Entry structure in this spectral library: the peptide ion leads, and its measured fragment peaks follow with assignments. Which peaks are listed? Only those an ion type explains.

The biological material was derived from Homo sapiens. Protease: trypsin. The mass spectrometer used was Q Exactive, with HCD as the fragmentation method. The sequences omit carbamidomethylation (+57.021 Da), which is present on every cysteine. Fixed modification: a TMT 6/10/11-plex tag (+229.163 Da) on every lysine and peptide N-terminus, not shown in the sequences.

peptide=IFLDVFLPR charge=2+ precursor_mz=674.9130
120.081 36 imm. F
158.092 8 y1-NH3
175.119 22 y1
219.150 3 int(VF-CO)
230.170 100 cleaved tag
233.165 7 int(FL-CO)
247.144 7 int(VF)
255.145 35 y2-NH3
261.159 4 int(FL)
272.172 30 y2
315.259 27 a1
343.254 35 b1
368.230 7 y3-NH3
376.186 11 int(FLD)
385.255 4 y3
475.255 4 int(FLDV)
490.321 17 b2
603.407 10 b3
631.393 79 y5
718.434 80 b4
746.419 8 y6
817.500 35 b5
859.502 9 y7
964.570 23 b6
1006.571 24 y8
Certainty: 99%